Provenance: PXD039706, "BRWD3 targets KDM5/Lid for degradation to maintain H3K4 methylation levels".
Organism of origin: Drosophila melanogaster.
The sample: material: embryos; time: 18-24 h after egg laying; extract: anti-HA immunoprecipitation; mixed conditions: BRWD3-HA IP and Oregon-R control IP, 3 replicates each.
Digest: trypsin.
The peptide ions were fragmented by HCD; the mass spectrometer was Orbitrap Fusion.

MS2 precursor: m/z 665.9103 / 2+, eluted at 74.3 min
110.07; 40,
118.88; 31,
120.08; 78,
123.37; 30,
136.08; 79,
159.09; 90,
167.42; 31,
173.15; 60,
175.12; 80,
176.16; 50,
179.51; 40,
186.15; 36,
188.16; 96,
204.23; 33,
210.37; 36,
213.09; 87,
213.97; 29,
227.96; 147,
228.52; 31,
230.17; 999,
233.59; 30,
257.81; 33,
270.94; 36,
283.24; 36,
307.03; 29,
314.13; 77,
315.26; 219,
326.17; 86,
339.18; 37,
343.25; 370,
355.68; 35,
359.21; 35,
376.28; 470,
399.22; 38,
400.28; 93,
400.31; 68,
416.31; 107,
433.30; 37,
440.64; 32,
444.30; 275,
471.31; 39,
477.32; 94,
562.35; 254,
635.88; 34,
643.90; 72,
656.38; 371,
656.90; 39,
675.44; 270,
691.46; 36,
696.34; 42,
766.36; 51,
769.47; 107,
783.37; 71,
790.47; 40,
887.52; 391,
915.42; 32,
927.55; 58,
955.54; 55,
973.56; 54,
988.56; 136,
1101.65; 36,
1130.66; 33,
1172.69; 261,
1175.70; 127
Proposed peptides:
  (+229.16)-LTPDLWK(+229.16) (prob. 99%)
Modifications: a TMT 6/10/11-plex tag on the N-terminus and a TMT 6/10/11-plex tag on K7; Formula: C58[13C]8H105N11[15N]2O15; Calculated monoisotopic mass: 1329.8062 Da; Intensity explained: 65%; Bond coverage: 6 of 6; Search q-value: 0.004; Source protein: Small ribosomal subunit protein uS5 (RpS2, P31009); Protein positions: 234-240; Observed mass: 1329.806 Da; Stretches of unproven order: none
Assignments: 159.09 imm. W | 213.09 PD internal | 230.17 intact tag | 314.13 TPD internal | 315.26 a1 | 326.17 PDL internal | 343.25 b1 | 376.28 y1 | 416.31 a2 | 444.30 b2 | 562.35 y2 | 656.38 b4 | 656.90 p-H2O^2 | 675.44 y3 | 769.47 b5 | 790.47 y4 | 887.52 y5 | 927.55 a6 | 955.54 b6 | 988.56 y6